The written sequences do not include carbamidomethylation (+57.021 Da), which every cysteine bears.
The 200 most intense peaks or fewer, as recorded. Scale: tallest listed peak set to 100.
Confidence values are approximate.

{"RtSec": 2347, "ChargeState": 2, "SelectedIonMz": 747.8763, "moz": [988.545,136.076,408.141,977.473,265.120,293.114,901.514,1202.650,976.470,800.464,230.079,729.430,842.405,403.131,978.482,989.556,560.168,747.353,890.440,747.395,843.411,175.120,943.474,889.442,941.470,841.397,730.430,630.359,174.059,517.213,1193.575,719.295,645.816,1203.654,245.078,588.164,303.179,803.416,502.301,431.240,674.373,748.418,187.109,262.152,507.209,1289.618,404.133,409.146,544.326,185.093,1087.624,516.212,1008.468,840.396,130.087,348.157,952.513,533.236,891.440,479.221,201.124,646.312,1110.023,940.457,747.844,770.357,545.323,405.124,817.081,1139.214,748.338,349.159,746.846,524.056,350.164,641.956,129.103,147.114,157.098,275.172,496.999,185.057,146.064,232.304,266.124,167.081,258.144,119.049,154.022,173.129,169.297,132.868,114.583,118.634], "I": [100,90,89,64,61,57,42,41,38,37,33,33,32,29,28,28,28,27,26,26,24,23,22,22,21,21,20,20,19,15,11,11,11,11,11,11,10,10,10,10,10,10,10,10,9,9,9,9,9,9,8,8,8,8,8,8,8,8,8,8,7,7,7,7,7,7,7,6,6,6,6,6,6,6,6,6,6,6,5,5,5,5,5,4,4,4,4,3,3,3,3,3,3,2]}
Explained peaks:
y1+	147.114
y2+	275.172
y4+	502.301
y5+	630.359
y6+	729.430
y7+	800.464
y8+	901.514
y9+	988.545
y10+	1087.624
y11+	1202.650
b2+	293.114
b3+	408.141
b4+	507.209
y1-H2O+	129.103
y1-NH3+	130.087
y2-NH3+	258.144
a2+	265.120
internal VS	187.109
internal ED	245.078
immonium Y	136.076
a2+ isotope	266.124
b3+ isotope	409.146
y6+ isotope	730.430
y9+ isotope	989.556
y11+ isotope	1203.654
Interpretation: YEDVSTAVQNLQK - confident, 99%
Mods: none
Chemical formula: C64H103N17O24
Calculated mass: 1493.7362 Da
Mass error: +1.2 ppm
Share of listed intensity explained: 46%
Bond coverage: 10 of 12
Species: Homo sapiens
Stretches of unproven order: Y1-E2, N10-L11

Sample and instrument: Sample source (organism): Homo sapiens. Which fragmentation method? HCD.